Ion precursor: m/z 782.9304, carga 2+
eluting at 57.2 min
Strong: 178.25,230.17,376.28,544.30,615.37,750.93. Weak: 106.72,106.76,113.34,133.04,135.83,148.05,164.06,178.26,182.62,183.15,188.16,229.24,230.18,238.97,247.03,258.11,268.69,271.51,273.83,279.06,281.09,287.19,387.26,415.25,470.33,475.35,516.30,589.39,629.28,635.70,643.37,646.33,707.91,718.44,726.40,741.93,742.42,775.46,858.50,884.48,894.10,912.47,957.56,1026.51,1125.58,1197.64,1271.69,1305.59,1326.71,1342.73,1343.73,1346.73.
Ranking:
  (+229.16)-GQEVM(+15.99)GENVK(+229.16) (confidence 0.99)
PTMs: a TMT 6/10/11-plex tag on the N-terminus, oxidation on M5 and a TMT 6/10/11-plex tag on K10
Formula: C60[13C]8H115N15[15N]2O22S
Matched intensity: 64%
Cleavages seen: 9 of 9
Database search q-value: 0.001
From protein: HTH-type transcriptional regulatory protein TyrR (Dhaf_0365, B8G1Q9)
Species: Desulfitobacterium hafniense
Measured neutral mass: 1563.846 Da
Order not fixed by the main ion series: none
Annotation: 750.93 -> precursor-CH4SO²⁺; 230.17 -> cleaved tag; 615.37 -> a4; 544.30 -> b3; 376.28 -> y1; 516.30 -> a3; 643.37 -> b4; 1026.51 -> b8-CH4SO; 858.50 -> y6-CH4SO; 1125.58 -> b9-CH4SO; 387.26 -> a2; 415.25 -> b2; 957.56 -> y7-CH4SO; 589.39 -> y3; 775.46 -> y5; 475.35 -> y2; 912.47 -> b7-CH4SO; 287.19 -> b1; 726.40 -> b5-CH4SO; 718.44 -> y4

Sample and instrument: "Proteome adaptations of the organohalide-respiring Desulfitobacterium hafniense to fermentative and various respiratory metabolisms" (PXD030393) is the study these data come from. In terms of species, the sample is from Desulfitobacterium hafniense DCB-2. Protease: trypsin. Mass spectrometer Orbitrap Fusion Lumos, fragmentation HCD.